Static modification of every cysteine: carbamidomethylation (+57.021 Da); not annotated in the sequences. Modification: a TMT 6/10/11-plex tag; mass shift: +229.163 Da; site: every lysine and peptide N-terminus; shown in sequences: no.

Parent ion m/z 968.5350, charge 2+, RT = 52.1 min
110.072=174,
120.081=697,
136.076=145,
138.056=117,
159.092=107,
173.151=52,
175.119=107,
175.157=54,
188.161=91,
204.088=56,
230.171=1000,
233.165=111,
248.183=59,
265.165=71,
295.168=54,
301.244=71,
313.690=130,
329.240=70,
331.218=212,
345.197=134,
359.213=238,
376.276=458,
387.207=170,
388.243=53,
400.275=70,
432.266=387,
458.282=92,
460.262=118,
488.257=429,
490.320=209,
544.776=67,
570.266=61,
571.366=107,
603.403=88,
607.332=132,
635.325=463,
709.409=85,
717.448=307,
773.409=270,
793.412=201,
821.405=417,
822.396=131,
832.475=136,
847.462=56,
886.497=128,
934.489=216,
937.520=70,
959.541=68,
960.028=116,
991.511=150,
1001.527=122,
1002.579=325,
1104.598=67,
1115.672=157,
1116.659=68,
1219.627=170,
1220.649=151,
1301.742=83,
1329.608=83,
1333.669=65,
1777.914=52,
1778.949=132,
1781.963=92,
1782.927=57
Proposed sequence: EEFWLGLDNLNK
Confidence in the match: very strong, 99%
Modified residues: only the fixed ones
Precursor mass error: +2.4 ppm
Matched intensity: 62%
Cleavages seen: 11 of 11
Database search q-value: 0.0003
Protein: Tenascin (TNC, P24821)
Taxon: Homo sapiens
Observed mass: 1935.055 Da
Annotation: 120.08: imm(F), 159.09: imm(W), 230.17: cleaved tag, 331.22: a1, 359.21: b1, 376.28: y1, 460.26: a2, 488.26: b2, 490.32: y2, 603.40: y3, 607.33: a3, 635.33: b3, 717.45: y4, 793.41: a4, 821.41: b4, 832.48: y5, 934.49: b5, 960.03: precursor-NH3^2+, 991.51: b6, 1002.58: y7, 1104.60: b7, 1115.67: y8, 1219.63: b8, 1301.74: y9, 1333.67: b9

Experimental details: Species: Homo sapiens. Quantitative proteomics comparing synovial tissue from rheumatoid arthritis and osteoarthritis patients undergoing joint replacement. Patient samples were pooled into three groups per disease, TMT-labelled, combined into one multiplex and fractionated by high pH reversed phase; each run is one fraction of the mixed sample. The sample: run type: fraction series; material: synovial tissue; mixed groups: rheumatoid arthritis pools and osteoarthritis pools; extract: high pH reversed-phase peptide fraction. Protease: trypsin. Peptides were fragmented with HCD and the spectra were recorded on Q Exactive.